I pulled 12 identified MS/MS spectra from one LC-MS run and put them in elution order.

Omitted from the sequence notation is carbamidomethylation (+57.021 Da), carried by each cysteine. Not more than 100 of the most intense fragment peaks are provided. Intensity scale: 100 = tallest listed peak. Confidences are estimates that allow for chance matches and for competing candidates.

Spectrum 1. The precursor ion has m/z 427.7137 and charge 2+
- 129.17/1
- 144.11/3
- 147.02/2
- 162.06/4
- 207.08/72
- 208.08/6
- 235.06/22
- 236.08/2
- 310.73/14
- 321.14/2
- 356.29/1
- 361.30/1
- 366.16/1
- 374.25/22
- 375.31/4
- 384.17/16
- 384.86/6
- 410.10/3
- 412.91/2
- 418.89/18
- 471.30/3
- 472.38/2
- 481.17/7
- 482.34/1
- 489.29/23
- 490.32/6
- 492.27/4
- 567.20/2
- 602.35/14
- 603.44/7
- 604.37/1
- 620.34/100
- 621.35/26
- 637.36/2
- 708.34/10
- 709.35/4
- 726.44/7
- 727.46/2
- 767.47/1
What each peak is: 147.02 is y1 +K; 374.25 is y3 +RA; 489.29 is y4 +D; 620.34 is y5 +M; 310.73 is y5++; 384.17 is y6++ +F; 235.06 is b2 +SF; 366.16 is b3 +M; 481.17 is b4 +D; 637.36 is b5 +R; 708.34 is b6 +A; 356.29 is y3-H2O; 471.30 is y4-H2O; 602.35 is y5-H2O; 207.08 is a2; 418.89 is prec-H2O++; 375.31 is y3 M+1; 482.34 is b4 M+1; 490.32 is y4 M+1; 603.44 is y5-H2O M+1; 621.35 is y5 M+1; 709.35 is b6 M+1
Peptide call: SFMDRAK
P(correct): 99%
Other candidates: none found
Calculated monoisotopic mass: 853.4116 Da
Share of listed intensity explained: 88%
Backbone bonds with an ion: 6 of 6
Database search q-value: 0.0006
Taxon: Bacillus subtilis
Measured neutral mass: 853.413 Da

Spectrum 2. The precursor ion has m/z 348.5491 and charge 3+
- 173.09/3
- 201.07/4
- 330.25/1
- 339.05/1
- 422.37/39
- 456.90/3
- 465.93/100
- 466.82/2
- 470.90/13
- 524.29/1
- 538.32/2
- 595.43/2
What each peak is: 422.37 is y7++; 465.93 is y8++ +S; 201.07 is b2 +IS; 456.90 is y8-H2O++; 173.09 is a2
Peptide call: ISARVTQIR
P(correct): 90%
Other candidates: none found
Calculated monoisotopic mass: 1042.6247 Da
Share of listed intensity explained: 87%
Backbone bonds with an ion: 2 of 8
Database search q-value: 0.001
Taxon: Bacillus subtilis
Measured neutral mass: 1042.625 Da

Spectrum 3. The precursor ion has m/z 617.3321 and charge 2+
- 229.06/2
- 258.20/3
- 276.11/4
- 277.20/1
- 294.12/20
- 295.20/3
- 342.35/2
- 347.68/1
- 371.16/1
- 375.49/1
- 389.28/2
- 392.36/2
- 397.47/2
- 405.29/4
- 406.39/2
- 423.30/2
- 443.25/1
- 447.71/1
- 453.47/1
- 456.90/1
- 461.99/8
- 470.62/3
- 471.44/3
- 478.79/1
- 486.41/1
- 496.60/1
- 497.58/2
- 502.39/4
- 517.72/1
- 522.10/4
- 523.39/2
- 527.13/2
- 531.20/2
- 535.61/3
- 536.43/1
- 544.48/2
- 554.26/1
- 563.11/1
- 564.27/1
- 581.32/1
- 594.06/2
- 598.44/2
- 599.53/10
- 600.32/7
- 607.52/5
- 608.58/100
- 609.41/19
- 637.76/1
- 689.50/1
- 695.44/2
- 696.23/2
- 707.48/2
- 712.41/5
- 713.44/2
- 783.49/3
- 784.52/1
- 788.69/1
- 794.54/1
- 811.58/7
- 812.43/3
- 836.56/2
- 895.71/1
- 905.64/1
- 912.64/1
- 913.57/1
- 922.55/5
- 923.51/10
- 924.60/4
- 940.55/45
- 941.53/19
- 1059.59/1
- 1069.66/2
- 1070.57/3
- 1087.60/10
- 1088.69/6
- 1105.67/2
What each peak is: 294.12 is y2 +FK; 423.30 is y3 +E; 707.48 is y6 +ANV; 836.56 is y7 +E; 598.44 is b5; 712.41 is b6 +N; 811.58 is b7 +V; 940.55 is b8 +E; 1087.60 is b9 +F; 276.11 is y2-H2O; 405.29 is y3-H2O; 922.55 is b8-H2O; 923.51 is b8-NH3; 1069.66 is b9-H2O; 1070.57 is b9-NH3; 783.49 is a7; 608.58 is prec-H2O++; 406.39 is y3-H2O M+1; 713.44 is b6 M+1; 812.43 is b7 M+1; 924.60 is b8-NH3 M+1; 941.53 is b8 M+1
Peptide call: QLREANVEFK
P(correct): 99%
Other candidates: none found
Calculated monoisotopic mass: 1232.6513 Da
Share of listed intensity explained: 65%
Backbone bonds with an ion: 7 of 9
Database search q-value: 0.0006
Taxon: Bacillus subtilis
Measured neutral mass: 1232.650 Da

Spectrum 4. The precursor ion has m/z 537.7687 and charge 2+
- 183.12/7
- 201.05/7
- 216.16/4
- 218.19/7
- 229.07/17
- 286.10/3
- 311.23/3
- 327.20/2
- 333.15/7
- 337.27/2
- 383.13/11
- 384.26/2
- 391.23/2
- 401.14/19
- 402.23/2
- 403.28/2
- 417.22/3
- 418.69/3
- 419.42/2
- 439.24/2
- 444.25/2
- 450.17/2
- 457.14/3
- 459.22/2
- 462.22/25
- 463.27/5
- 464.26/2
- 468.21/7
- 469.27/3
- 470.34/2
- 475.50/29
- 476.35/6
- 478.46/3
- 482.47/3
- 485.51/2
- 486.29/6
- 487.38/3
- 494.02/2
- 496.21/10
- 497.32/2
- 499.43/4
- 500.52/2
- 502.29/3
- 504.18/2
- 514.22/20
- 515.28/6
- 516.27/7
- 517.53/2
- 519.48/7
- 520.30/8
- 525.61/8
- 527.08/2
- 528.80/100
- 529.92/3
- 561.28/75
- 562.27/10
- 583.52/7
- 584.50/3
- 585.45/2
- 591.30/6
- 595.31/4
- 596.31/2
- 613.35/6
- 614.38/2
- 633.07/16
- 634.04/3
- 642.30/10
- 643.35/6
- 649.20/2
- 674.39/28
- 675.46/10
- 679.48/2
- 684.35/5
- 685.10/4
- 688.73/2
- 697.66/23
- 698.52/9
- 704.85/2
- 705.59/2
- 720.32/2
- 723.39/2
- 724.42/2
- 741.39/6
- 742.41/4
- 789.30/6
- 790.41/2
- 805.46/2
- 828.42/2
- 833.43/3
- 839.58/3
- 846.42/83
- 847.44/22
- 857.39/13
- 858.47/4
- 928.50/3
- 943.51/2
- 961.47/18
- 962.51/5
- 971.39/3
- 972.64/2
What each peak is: 218.19 is y2 +AK; 333.15 is y3 +D; 462.22 is y4 +E; 561.28 is y5 +V; 674.39 is y6 +I; 846.42 is y8 +GD; 961.47 is y9 +D; 229.07 is b2 +LD; 286.10 is b3 +G; 401.14 is b4 +D; 514.22 is b5 +I; 613.35 is b6 +V; 742.41 is b7 +E; 857.39 is b8 +D; 928.50 is b9 +A; 444.25 is y4-H2O; 943.51 is y9-H2O; 383.13 is b4-H2O; 496.21 is b5-H2O; 595.31 is b6-H2O; 486.29 is a5; 528.80 is prec-H2O++; 384.26 is b4-H2O M+1; 402.23 is b4 M+1; 463.27 is y4 M+1; 497.32 is b5-H2O M+1; 515.28 is b5 M+1; 562.27 is y5 M+1; 596.31 is b6-H2O M+1; 614.38 is b6 M+1; 675.46 is y6 M+1; 847.44 is y8 M+1; 858.47 is b8 M+1; 962.51 is y9 M+1
Peptide call: LDGDIVEDAK
P(correct): 99%
Other candidates: none found
Calculated monoisotopic mass: 1073.5241 Da
Share of listed intensity explained: 65%
Backbone bonds with an ion: 9 of 9
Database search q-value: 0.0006
Taxon: Bacillus subtilis
Measured neutral mass: 1073.523 Da

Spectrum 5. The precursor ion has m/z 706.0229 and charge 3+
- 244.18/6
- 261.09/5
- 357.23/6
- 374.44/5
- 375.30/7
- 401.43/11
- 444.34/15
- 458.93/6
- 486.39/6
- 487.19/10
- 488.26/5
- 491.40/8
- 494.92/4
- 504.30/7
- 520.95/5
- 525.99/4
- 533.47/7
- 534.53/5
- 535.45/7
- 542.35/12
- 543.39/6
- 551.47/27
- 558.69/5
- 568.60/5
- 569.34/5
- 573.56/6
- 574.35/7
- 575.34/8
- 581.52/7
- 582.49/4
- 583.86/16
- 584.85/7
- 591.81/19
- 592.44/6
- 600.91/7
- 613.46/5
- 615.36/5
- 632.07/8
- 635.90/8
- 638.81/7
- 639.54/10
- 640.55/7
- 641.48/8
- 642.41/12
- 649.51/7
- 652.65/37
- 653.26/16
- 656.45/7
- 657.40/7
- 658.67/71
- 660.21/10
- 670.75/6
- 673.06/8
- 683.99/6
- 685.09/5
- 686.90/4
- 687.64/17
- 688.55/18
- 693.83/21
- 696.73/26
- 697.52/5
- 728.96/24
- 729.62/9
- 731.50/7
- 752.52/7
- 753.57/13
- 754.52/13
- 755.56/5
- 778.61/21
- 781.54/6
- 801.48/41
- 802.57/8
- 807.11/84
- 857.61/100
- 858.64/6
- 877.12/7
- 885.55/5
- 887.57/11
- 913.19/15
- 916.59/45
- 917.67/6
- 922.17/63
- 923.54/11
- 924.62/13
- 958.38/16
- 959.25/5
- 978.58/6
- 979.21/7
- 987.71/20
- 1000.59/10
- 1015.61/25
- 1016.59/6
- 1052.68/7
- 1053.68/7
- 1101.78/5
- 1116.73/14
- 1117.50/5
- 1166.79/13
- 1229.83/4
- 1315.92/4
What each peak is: 575.34 is y5; 801.48 is y7 +PE; 401.43 is y7++; 916.59 is y8 +D; 1015.61 is y9 +V; 1116.73 is y10 +T; 1229.83 is y11 +I; 693.83 is y12++ +R; 728.96 is y13++ +A; 778.61 is y14++ +V; 807.11 is y15++ +G; 857.61 is y16++ +T; 922.17 is y17++ +E; 987.71 is y18++ +M; 504.30 is b5; 731.50 is b8 +GVA; 887.57 is b9 +R; 444.34 is b9++; 1000.59 is b10 +I; 1101.78 is b11 +T; 551.47 is b11++; 600.91 is b12++ +V; 1315.92 is b13 +D; 658.67 is b13++; 885.55 is b17++; 642.41 is b7-H2O; 542.35 is b11-H2O++; 802.57 is y7 M+1; 917.67 is y8 M+1; 1016.59 is y9 M+1
Peptide call: AAMETGVARITVDPEEVAEK
P(correct): 99%
Other candidates: none found
Calculated monoisotopic mass: 2115.0518 Da
Share of listed intensity explained: 54%
Backbone bonds with an ion: 14 of 19
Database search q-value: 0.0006
Taxon: Bacillus subtilis
Measured neutral mass: 2115.047 Da

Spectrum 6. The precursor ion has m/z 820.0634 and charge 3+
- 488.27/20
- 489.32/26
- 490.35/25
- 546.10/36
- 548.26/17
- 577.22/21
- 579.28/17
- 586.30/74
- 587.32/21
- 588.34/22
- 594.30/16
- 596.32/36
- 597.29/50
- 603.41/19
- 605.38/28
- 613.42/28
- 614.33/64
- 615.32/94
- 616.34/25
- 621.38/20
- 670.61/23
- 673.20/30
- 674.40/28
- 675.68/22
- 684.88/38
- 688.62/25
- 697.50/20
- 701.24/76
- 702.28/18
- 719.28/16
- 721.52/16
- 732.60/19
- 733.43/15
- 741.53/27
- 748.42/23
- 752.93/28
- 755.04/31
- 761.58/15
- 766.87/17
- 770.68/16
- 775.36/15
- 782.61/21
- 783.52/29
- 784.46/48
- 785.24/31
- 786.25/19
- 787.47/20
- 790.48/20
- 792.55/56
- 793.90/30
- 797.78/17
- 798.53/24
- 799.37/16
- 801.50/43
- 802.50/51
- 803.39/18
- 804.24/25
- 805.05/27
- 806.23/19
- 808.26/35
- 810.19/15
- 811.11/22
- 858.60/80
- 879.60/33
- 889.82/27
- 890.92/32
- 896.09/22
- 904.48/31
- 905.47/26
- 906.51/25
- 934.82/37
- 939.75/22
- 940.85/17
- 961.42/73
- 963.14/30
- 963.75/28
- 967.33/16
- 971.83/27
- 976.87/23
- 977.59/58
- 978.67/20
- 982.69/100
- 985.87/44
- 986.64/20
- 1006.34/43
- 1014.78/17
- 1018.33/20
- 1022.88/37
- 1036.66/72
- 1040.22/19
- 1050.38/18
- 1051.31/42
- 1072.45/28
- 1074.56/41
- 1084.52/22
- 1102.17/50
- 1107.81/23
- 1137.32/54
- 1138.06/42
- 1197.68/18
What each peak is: 489.32 is y5; 586.30 is y6 +P; 701.24 is y7 +D; 977.59 is y9 +YL; 1036.66 is y18++; 1102.17 is y19++ +M; 1137.32 is y20++ +A; 488.27 is b5; 603.41 is b11++; 684.88 is b12++ +Y; 879.60 is b15++ +LYL; 985.87 is y17++ or b17++; 587.32 is y6 M+1; 702.28 is y7 M+1; 978.67 is y9 M+1
Peptide call: ALAMTTDCNARYLYLDPEVGGK
P(correct): 99%
Other candidates: none found
Calculated monoisotopic mass: 2457.1668 Da
Share of listed intensity explained: 20%
Backbone bonds with an ion: 10 of 21
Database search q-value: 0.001
Taxon: Bacillus subtilis
Measured neutral mass: 2457.168 Da

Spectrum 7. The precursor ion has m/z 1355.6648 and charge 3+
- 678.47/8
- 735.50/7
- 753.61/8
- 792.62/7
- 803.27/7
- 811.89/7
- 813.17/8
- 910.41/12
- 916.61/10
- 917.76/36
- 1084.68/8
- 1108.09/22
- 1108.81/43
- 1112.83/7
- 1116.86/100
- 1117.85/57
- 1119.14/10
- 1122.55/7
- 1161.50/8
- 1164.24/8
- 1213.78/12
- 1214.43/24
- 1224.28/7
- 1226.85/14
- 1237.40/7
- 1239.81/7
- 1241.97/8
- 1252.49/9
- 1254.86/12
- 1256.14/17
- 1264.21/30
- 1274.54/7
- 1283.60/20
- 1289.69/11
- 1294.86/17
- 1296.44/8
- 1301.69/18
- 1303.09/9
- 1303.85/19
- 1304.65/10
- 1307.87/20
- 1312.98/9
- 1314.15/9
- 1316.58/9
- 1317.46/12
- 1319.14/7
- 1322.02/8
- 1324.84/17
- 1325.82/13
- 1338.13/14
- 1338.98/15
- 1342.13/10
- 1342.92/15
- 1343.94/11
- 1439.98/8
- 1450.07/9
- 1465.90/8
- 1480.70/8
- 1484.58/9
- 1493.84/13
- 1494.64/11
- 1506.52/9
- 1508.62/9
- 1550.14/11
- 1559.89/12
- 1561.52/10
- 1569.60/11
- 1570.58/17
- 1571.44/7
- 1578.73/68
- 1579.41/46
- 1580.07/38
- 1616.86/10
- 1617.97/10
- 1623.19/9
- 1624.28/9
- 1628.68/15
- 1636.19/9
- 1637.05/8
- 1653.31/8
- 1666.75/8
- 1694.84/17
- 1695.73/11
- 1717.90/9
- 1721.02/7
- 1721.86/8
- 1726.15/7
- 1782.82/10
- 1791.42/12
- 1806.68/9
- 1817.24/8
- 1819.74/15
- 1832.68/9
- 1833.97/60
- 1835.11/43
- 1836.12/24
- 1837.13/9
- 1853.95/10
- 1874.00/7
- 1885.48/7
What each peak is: 678.47 is y6; 735.50 is y7 +G; 792.62 is y8 +G; 1559.89 is y16; 1616.86 is y17 +G; 916.61 is y19++ +SQ; 1116.86 is y23++; 1550.14 is y30++; 1578.73 is y31++ +G; 1636.19 is y32++ +D; 1819.74 is y35++ +GFY; 910.41 is b8; 1465.90 is b13; 1721.02 is b15 +RV; 1833.97 is b16 +I; 917.76 is b16++; 1164.24 is y24-H2O++; 1108.81 is y12 or b20-H2O++; 1617.97 is y17 M+1; 1721.86 is b15 M+1; 1835.11 is b16 M+1
Peptide call: LANEGFYDGLTFHRVIPGFVSQGGCPHGTGTGGPGYTIK
P(correct): 90%
Other candidates: none found
Calculated monoisotopic mass: 4063.9639 Da
Share of listed intensity explained: 33%
Backbone bonds with an ion: 13 of 38
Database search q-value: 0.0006
Taxon: Bacillus subtilis
Measured neutral mass: 4063.973 Da

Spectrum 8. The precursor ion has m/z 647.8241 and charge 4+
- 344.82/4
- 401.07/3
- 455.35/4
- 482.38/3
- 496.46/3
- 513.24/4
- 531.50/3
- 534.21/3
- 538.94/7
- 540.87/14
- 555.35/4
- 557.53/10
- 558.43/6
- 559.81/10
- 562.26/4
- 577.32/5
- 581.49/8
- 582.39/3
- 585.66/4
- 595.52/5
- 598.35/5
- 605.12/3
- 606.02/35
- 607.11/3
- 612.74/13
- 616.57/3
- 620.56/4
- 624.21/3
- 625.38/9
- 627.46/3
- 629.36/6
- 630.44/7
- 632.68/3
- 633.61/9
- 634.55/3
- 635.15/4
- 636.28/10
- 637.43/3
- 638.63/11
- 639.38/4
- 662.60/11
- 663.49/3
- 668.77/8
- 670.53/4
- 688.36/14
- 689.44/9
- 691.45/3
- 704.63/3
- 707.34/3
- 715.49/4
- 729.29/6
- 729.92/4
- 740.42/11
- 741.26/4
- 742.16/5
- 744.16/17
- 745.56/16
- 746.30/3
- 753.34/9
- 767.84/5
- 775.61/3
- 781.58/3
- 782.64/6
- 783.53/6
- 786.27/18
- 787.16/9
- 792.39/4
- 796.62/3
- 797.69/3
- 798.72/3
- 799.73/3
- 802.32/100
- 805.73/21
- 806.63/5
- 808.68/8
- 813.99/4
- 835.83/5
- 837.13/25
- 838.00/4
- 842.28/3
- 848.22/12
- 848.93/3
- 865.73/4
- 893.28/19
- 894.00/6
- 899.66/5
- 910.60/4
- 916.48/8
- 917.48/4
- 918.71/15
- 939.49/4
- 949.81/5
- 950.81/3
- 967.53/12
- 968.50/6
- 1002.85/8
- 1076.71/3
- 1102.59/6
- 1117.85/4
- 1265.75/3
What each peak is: 606.02 is y10++; 662.60 is y11++ +L; 744.16 is y12++ +Y; 808.68 is y13++ +E; 837.13 is y14++ +G; 918.71 is y15++ +Y; 612.74 is y15+++; 668.77 is y17+++ +PA; 745.56 is y19+++ +DD; 802.32 is y21+++ +GI; 753.34 is b8; 916.48 is b9 +Y; 1102.59 is b11 +GE; 633.61 is b12++ +Y; 917.48 is b9 M+1
Peptide call: ALGIDDPAYGEYLGEFFAAERRK
P(correct): 99%
Other candidates: none found
Calculated monoisotopic mass: 2587.2707 Da
Share of listed intensity explained: 37%
Backbone bonds with an ion: 9 of 22
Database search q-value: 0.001
Taxon: Bacillus subtilis
Measured neutral mass: 2587.267 Da

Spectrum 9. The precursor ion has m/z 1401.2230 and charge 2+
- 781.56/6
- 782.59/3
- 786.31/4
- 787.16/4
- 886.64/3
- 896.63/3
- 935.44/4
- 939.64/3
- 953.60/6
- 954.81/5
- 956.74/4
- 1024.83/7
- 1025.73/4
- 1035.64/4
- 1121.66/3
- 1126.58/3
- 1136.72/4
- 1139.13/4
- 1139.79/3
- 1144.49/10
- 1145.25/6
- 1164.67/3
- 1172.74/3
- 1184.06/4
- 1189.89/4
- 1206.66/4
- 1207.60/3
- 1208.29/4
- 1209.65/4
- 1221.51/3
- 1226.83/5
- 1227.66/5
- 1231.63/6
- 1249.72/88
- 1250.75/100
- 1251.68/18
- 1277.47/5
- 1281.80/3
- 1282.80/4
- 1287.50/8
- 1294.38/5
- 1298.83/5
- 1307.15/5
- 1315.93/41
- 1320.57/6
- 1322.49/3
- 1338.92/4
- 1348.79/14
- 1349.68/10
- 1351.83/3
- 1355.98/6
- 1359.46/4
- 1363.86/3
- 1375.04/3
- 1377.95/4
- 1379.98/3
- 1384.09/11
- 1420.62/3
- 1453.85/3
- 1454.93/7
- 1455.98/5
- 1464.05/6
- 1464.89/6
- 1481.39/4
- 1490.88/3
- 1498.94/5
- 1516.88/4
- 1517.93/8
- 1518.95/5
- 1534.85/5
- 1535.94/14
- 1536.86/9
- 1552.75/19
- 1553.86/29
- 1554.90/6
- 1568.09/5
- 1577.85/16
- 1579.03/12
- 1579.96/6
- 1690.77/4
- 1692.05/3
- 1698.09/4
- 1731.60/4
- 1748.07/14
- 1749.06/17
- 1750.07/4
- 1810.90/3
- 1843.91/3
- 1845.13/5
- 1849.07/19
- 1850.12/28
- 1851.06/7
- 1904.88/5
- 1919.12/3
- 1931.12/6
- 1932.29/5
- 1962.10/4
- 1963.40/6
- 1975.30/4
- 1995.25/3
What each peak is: 781.56 is y6; 896.63 is y7 +D; 1249.72 is y11; 1348.79 is y12 +V; 1577.85 is y14 +ND; 1748.07 is y16 +GL; 1962.10 is y18 +IT; 1144.49 is y21++ +PVE; 1338.92 is b14; 1453.85 is b15 +D; 1552.75 is b16 +V; 1206.66 is b13-H2O; 1534.85 is b16-H2O; 1535.94 is b16-NH3; 1849.07 is y17 or b19; 782.59 is y6 M+1; 1207.60 is b13-H2O M+1; 1349.68 is y12 M+1; 1536.86 is b16-NH3 M+1; 1579.03 is y14 M+1; 1749.06 is y16 M+1
Peptide call: TAGPSTPVEITGLNDVPQAGDQFLVFK
P(correct): 99%
Other candidates: none found
Calculated monoisotopic mass: 2800.4283 Da
Share of listed intensity explained: 34%
Backbone bonds with an ion: 9 of 26
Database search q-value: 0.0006
Taxon: Bacillus subtilis
Measured neutral mass: 2800.431 Da

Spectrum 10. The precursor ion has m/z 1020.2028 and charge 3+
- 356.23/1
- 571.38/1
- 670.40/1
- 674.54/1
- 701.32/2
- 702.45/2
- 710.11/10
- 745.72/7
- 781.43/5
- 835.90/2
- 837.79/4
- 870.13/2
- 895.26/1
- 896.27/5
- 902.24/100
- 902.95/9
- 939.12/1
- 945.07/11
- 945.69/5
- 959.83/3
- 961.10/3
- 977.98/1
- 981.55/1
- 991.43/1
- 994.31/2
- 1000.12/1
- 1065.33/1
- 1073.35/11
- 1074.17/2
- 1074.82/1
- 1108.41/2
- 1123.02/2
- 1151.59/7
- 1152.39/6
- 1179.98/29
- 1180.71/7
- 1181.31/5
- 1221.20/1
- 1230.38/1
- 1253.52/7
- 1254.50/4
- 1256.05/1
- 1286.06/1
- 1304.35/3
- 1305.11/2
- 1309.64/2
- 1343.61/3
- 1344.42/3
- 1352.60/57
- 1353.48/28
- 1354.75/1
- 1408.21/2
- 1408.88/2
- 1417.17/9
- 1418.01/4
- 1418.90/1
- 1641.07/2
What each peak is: 745.72 is y12++; 837.79 is y14++ +IA; 959.83 is y16++ +ED; 1073.35 is y18++ +NL; 1151.59 is y20++ +GV; 1179.98 is y21++ +G; 1352.60 is y24++ +PTF; 902.24 is y24+++; 1417.17 is y25++ +E; 945.07 is y25+++; 1641.07 is b16
Peptide call: LLEPTFGGVNLEDIAAPNCFIIEERLK
P(correct): 99%
Other candidates: none found
Calculated monoisotopic mass: 3057.5845 Da
Share of listed intensity explained: 62%
Backbone bonds with an ion: 9 of 26
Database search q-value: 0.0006
Taxon: Bacillus subtilis
Measured neutral mass: 3057.587 Da

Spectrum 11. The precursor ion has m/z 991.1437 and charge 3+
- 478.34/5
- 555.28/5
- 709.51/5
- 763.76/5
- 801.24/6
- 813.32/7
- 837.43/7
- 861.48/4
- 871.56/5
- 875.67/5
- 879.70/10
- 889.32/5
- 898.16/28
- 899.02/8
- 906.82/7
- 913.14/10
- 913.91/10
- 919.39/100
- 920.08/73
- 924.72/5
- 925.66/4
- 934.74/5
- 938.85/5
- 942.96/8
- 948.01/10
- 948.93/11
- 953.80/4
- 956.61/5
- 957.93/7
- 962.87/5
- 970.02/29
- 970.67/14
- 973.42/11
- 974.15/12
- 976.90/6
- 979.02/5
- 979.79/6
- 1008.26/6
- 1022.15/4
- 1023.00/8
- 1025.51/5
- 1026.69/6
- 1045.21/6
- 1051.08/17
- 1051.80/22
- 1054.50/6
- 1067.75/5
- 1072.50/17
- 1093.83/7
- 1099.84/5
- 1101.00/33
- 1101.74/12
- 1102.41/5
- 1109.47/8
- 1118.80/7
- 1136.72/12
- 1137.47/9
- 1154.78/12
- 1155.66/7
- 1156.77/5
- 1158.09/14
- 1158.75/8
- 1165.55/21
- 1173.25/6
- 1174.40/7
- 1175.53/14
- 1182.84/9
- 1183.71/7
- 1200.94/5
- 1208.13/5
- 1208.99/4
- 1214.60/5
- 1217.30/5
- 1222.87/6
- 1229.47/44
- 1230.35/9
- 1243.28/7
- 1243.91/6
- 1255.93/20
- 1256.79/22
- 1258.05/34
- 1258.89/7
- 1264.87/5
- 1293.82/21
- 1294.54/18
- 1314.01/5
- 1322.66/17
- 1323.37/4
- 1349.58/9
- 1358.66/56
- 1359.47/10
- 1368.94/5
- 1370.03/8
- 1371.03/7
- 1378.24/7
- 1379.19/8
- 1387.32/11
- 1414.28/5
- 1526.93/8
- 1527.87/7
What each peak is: 879.70 is y15++; 948.01 is y16++ +H; 1182.84 is y20++; 1255.93 is y21++ +F; 1378.24 is y23++ +PF; 919.39 is y23+++; 1214.60 is b10; 1175.53 is b20++
Peptide call: TDPFFEQLVHGVLEHQDQLDEM(ox)ISK
P(correct): 90%
Other candidates: none found
Calculated monoisotopic mass: 2970.4069 Da
Share of listed intensity explained: 15%
Backbone bonds with an ion: 6 of 24
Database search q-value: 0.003
Taxon: Bacillus subtilis
Measured neutral mass: 2970.409 Da

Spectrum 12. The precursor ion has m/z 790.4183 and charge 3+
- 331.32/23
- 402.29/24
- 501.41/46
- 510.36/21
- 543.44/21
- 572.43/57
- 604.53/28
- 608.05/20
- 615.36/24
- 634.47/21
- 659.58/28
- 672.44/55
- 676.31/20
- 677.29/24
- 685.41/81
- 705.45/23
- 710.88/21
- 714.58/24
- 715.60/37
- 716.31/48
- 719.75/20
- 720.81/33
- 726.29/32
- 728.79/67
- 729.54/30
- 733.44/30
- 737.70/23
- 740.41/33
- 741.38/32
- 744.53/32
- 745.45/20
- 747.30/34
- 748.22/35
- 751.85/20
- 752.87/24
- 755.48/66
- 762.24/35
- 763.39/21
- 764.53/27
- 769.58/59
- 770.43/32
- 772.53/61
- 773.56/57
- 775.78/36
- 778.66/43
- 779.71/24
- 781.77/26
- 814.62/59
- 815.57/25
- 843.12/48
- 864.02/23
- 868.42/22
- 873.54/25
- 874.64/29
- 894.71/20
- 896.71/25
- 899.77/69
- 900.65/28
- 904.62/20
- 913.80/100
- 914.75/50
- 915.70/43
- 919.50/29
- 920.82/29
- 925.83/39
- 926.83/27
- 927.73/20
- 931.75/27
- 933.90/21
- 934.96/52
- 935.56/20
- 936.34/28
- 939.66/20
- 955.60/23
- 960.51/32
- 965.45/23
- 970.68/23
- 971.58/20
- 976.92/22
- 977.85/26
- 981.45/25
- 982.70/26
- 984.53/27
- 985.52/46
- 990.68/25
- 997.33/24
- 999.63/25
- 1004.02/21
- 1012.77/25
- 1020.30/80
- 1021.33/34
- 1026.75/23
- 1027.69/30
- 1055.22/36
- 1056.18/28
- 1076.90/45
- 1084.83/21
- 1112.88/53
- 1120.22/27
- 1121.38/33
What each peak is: 331.32 is y3 +LAK; 402.29 is y4 +A; 501.41 is y5 +V; 572.43 is y6 +A; 685.41 is y7 +L; 814.62 is y8 +E; 1026.75 is y10 +IV; 608.05 is b11++; 672.44 is b12++ +E; 728.79 is b13++ +I; 778.66 is b14++ +V; 843.12 is b15++ +E; 899.77 is b16++ +L; 934.96 is b17++ +A; 984.53 is b18++ +V; 1020.30 is b19++ +A; 1076.90 is b20++ +L; 543.44 is b5 or b10++; 913.80 is y9 or y17++; 815.57 is y8 M+1
Peptide call: AVEDKLEDANEEIVELAVALAK
P(correct): 99%
Other candidates: none found
Calculated monoisotopic mass: 2368.2373 Da
Share of listed intensity explained: 29%
Backbone bonds with an ion: 10 of 21
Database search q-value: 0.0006
Taxon: Bacillus subtilis
Measured neutral mass: 2368.233 Da

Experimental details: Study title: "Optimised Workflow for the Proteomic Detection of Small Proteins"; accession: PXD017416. Sample source (organism): Bacillus subtilis subsp. subtilis str. 168. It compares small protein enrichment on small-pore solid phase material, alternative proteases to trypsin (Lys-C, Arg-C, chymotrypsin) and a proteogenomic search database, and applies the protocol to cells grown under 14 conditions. Recorded for this sample: strain: 168 trp+; material: cells (intracellular proteins); extract: Lys-C digest; method: LTQ Orbitrap Elite, CID. The proteins had been digested by trypsin. MS/MS fragmentation: CID. Fragment masses are of low resolution, good to about 0.5 m/z.